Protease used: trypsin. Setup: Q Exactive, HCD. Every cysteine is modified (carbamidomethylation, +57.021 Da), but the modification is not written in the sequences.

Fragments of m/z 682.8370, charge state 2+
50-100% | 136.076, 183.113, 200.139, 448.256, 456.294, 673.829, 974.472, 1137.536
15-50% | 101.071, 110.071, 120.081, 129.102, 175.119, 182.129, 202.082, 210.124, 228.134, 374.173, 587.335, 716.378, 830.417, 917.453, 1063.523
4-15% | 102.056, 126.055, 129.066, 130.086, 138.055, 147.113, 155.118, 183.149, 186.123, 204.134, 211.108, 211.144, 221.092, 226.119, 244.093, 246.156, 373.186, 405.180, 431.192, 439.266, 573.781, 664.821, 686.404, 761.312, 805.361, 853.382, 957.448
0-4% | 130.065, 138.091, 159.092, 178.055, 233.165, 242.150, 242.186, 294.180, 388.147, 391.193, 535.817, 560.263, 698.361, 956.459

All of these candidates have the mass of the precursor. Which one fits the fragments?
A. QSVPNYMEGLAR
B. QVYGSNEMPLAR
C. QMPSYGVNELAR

It is B, QVYGSNEMPLAR.

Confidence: 0.99
Peak annotations:
101.071  a(1)
102.056  imm(E)
136.076  imm(Y)
175.119  y(1)
183.149  int(PL-28)
200.139  a(2)
202.082  int(SN)
210.124  b(2)-18
211.108  b(2)-17
211.144  int(PL)
221.092  int(YG)
228.134  b(2)
244.093  int(NE)
246.156  y(2)
373.186  b(3)-18
374.173  b(3)-17
388.147  int(GSNE)
391.193  b(3)
431.192  b(4)-17
439.266  y(4)-17
456.294  y(4)
560.263  y(10)-18^2+
587.335  y(5)
673.829  parent-18^2+
698.361  y(6)-18
716.378  y(6)
761.312  b(7)-17
830.417  y(7)
917.453  y(8)
956.459  y(9)-18
957.448  y(9)-17
974.472  y(9)
1137.536  y(10)